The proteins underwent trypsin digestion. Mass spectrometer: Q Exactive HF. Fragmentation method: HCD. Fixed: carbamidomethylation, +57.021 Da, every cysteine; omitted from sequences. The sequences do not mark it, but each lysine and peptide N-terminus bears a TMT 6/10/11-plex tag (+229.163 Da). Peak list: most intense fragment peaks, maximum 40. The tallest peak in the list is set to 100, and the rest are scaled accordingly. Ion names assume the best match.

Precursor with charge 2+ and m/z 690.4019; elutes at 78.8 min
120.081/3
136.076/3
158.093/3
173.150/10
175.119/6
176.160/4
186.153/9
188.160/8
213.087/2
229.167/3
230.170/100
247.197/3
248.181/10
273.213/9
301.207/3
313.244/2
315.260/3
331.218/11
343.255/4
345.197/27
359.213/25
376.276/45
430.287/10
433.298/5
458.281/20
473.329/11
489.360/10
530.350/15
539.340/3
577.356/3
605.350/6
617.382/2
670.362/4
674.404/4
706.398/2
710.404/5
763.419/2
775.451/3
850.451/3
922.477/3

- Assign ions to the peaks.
  y1 +K: 376.276
y2 +G: 433.298
y3 +P: 530.350
y4 +S: 617.382
y5 +G: 674.404
y6 +T: 775.451
b1 +E: 359.213
b2 +V: 458.281
b3 +F: 605.350
b4 +T: 706.398
b5 +G: 763.419
b6 +S: 850.451
a1: 331.218
a2: 430.287
a3: 577.356
imm(F): 120.081
whole tag: 230.170

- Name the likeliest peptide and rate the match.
  EVFTGSPGK, 99%

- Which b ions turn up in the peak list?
  b1, b2, b3, b4, b5 and b6.

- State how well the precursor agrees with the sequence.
  The mass error is +2.2 ppm, as the calculated m/z is 690.4004.

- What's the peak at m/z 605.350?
  m/z 605.350 is assigned as b3, that is, the first 3 residues (EVF), charge 1+.

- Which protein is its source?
  ATP synthase subunit beta, chloroplastic (atpB, Q4G3C8), residues 422 to 430.